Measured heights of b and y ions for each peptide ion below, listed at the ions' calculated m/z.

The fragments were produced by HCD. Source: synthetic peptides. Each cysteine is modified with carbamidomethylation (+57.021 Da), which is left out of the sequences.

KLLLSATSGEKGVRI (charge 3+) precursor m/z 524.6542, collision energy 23
132.102 10 <y1>
242.186 110 <b2>
286.698 20 <y5(2+)>
355.270 60 <b3>
379.730 20 <y7(2+)>
423.246 20 <y8(2+)>
444.293 70 <y4>
468.354 50 <b4>
473.769 20 <y9(2+)>
509.288 60 <y10(2+)>
552.804 310 <y11(2+)>
572.388 30 <y5>
609.346 400 <y12(2+)>
665.888 999 <y13(2+)>
722.430 839 <y14(2+)>
758.452 20 <y7>
845.484 20 <y8>
1000.567 30 <b10>
1104.601 20 <y11>

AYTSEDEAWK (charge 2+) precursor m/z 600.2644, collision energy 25
147.113 70 <y1>
235.108 410 <b2>
333.192 70 <y2>
336.155 130 <b3>
404.229 50 <y3>
432.690 10 <y7(2+)>
483.214 150 <y8(2+)>
533.272 40 <y4>
564.746 70 <y9(2+)>
648.299 100 <y5>
777.341 160 <y6>
864.373 440 <y7>
965.421 999 <y8>
1053.416 10 <b9>
1128.484 20 <y9>

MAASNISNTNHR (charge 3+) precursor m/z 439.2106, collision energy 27
175.119 110 <y1>
203.085 350 <b2>
274.122 80 <b3>
312.178 90 <y2>
321.159 20 <y5(2+)>
364.675 90 <y6(2+)>
421.217 110 <y7(2+)>
426.221 110 <y3>
475.197 50 <b5>
478.239 160 <y8(2+)>
521.755 400 <y9(2+)>
527.268 170 <y4>
557.273 639 <y10(2+)>
571.256 30 <b11(2+)>
588.281 30 <b6>
592.792 639 <y11(2+)>
641.311 350 <y5>
728.343 999 <y6>
841.427 170 <y7>
955.470 70 <y8>
1042.502 40 <y9>

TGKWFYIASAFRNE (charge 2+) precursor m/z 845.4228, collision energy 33
148.060 20 <y1>
159.076 30 <b2>
262.103 10 <y2>
287.171 320 <b3>
418.204 50 <y3>
473.251 649 <b4>
565.273 100 <y4>
620.319 250 <b5>
636.310 140 <y5>
714.875 10 <b12(2+)>
723.342 320 <y6>
766.388 80 <y12(2+)>
771.896 10 <b13(2+)>
783.382 140 <b6>
794.379 769 <y7>
896.466 90 <b7>
907.463 669 <y8>
967.504 30 <b8>
1054.536 20 <b9>
1070.526 999 <y9>
1217.595 999 <y10>
1403.674 619 <y11>

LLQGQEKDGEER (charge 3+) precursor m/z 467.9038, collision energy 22
227.175 180 <b2>
304.162 30 <y2>
355.234 30 <b3>
490.226 20 <y4>
524.239 280 <y9(2+)>
588.268 999 <y10(2+)>
605.253 20 <y5>
644.810 260 <y11(2+)>

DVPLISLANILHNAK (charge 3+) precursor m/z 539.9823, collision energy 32
147.113 150 <y1>
215.103 450 <b2>
218.150 70 <y2>
291.672 110 <y5(2+)>
332.193 240 <y3>
405.235 90 <y7(2+)>
440.754 140 <y8(2+)>
469.252 669 <y4>
497.296 190 <y9(2+)>
540.812 609 <y10(2+)>
582.336 669 <y5>
597.354 999 <y11(2+)>
653.896 270 <y12(2+)>
695.420 250 <y6>
702.422 899 <y13(2+)>
809.477 400 <b8>
880.500 559 <y8>
993.584 210 <y9>
1080.616 599 <y10>
1193.700 310 <y11>
1306.784 50 <y12>

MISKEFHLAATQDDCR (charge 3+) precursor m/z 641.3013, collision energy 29
175.119 162 <y1>
245.132 294 <b2>
332.164 59 <b3>
335.150 529 <y2>
437.218 353 <b7(2+)>
450.177 147 <y3>
493.760 206 <b8(2+)>
529.279 235 <b9(2+)>
564.797 88 <b10(2+)>
565.203 162 <y4>
589.301 44 <b5>
593.767 59 <y10(2+)>
615.321 44 <b11(2+)>
667.301 44 <y11(2+)>
679.350 44 <b12(2+)>
693.262 206 <y5>
731.823 59 <y12(2+)>
736.370 44 <b6>
736.864 44 <b13(2+)>
794.310 397 <y6>
795.870 132 <y13(2+)>
839.386 999 <y14(2+)>
865.347 543 <y7>
873.429 220 <b7>
895.928 250 <y15(2+)>
936.384 793 <y8>
986.513 59 <b8>
1049.468 279 <y9>
1186.527 88 <y10>

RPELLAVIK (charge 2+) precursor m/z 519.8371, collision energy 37
147.113 480 <y1>
254.161 40 <b2>
260.197 230 <y2>
305.190 40 <b5(2+)>
340.708 70 <b6(2+)>
359.265 30 <y3>
383.204 50 <b3>
430.302 20 <y4>
496.288 100 <b4>
609.372 210 <b5>
680.409 999 <b6>
779.477 919 <b7>
882.566 10 <y8>
892.561 150 <b8>

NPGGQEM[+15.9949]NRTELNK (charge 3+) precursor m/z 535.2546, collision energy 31
147.113 120 <y1>
212.103 180 <b2>
261.156 120 <y2>
374.240 80 <y3>
437.741 100 <y7(2+)>
511.258 180 <y8(2+)>
575.780 659 <y9(2+)>
604.330 40 <y5>
615.762 20 <b11(2+)>
639.809 100 <y10(2+)>
668.320 519 <y11(2+)>
672.304 80 <b12(2+)>
696.830 999 <y12(2+)>
745.357 180 <y13(2+)>

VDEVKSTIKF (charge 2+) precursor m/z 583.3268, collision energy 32
166.086 360 <y1>
215.103 929 <b2>
294.181 759 <y2>
344.145 999 <b3>
362.224 50 <y6(2+)>
411.758 80 <y7(2+)>
443.214 210 <b4>
476.279 180 <y8(2+)>
500.787 50 <b9(2+)>
533.793 569 <y9(2+)>
571.309 80 <b5>
595.345 300 <y5>
723.440 539 <y6>
759.388 260 <b7>
822.508 350 <y7>
872.472 400 <b8>
951.551 350 <y8>
1066.578 350 <y9>